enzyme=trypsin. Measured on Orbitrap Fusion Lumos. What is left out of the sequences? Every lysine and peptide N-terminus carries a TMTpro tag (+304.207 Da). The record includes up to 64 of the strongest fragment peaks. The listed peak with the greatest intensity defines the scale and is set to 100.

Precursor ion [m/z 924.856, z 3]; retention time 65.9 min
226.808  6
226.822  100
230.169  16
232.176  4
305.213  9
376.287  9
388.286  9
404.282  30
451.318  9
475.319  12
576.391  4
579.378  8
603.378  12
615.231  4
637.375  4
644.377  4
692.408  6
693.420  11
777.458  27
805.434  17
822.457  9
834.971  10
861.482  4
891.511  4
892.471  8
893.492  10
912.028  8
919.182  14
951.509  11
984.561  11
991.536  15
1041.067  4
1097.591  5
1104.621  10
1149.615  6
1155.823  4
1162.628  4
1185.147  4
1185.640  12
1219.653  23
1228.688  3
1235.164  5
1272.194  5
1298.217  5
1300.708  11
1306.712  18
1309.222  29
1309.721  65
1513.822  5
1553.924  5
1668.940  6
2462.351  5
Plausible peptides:
1. VAQSDSVIN[+0.9840]GLKEENQK [0.99]
PTMs: deamidation on N9
Chemical formula: C101[13C]21H205N25[15N]6O40
Cleavages seen: 14 of 16
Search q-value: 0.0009
Ions assigned:
305.213 → intact tag
376.287 → a1
404.282 → b1
451.318 → y1
475.319 → b2
579.378 → y2
603.378 → b3
692.408 → y6++
693.420 → y3
777.458 → y8++
805.434 → b5
822.457 → y4
834.971 → y9++
891.511 → y10++
892.471 → b6
919.182 → precursor-NH3+++
951.509 → y5
984.561 → y12++
991.536 → b7
1097.591 → b15++
1104.621 → b8
1149.615 → y15++
1185.147 → y16++
1185.640 → y16++ M+1
1219.653 → b9
1553.924 → y8
1668.940 → y9